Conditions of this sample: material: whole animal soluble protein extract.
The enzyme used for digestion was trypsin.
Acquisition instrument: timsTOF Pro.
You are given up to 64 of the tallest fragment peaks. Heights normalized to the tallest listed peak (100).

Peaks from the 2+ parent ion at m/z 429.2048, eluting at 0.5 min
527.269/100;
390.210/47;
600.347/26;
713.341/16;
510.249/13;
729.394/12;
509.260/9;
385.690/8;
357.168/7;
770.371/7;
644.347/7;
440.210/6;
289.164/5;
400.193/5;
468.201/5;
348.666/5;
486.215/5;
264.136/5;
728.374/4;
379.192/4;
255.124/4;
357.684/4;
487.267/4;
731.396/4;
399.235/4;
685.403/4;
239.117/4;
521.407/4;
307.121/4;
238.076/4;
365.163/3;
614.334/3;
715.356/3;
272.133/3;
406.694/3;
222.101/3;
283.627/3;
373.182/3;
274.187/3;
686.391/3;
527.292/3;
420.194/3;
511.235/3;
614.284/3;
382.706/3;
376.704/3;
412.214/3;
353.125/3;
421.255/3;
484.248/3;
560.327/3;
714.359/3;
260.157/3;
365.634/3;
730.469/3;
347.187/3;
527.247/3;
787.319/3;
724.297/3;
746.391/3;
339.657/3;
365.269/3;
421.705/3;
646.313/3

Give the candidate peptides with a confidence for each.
{"SGWHTNR": "very high"}

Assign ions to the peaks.
ion	m/z
y2	289.164
y3	390.210
y4	527.269
y4^2	264.136
y5	713.341
y6	770.371
y6^2	385.690
b4	468.201
y2-17	272.133
y3-17	373.182
y4-18	509.260
y4-17	510.249
y5-17^2	348.666
precursor-18^2	420.194
internal HT	239.117

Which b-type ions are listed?
b4.

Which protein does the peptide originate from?
Amine oxidase domain-containing protein (EDS130_LOCUS1455, A0A813NIV2, Adineta ricciae), residues 412 to 418; number of other genes with the same peptide: 1.

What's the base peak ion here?
m/z 527.269 is identified as y4, representing the last 4 residues (HTNR), charge 1+.